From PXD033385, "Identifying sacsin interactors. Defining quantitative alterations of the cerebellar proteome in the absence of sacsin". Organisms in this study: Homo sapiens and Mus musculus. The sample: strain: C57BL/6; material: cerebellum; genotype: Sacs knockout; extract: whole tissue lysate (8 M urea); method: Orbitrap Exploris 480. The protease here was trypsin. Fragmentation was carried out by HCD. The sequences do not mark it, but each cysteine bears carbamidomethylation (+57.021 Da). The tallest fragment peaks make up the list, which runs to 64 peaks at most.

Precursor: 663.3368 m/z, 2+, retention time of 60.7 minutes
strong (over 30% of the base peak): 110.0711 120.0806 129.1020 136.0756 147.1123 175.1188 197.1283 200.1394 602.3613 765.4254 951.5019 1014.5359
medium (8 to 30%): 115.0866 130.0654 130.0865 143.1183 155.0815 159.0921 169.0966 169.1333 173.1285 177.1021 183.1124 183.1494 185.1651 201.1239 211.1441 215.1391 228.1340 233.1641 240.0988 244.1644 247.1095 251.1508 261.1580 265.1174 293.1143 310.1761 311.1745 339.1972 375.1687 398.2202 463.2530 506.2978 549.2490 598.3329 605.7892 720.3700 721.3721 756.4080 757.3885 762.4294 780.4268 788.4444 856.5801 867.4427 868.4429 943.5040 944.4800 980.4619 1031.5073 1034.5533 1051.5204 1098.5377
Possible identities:
- NLM(ox)WYGVLGTR	0.99
Calculated monoisotopic mass: 1324.6598 Da | Backbone bonds with an ion: 5 of 10 | Neutral mass: 1324.659 Da | Order taken from the database: N1-L2, G6-T10
Annotated peaks: 136.0756: immonium Y, 159.0921: immonium W, 175.1188: y1+, 200.1394: a2+, 228.1340: b2+, 375.1687: b3+, 602.3613: y6+, 765.4254: y7+, 951.5019: y8+, 1098.5377: y9+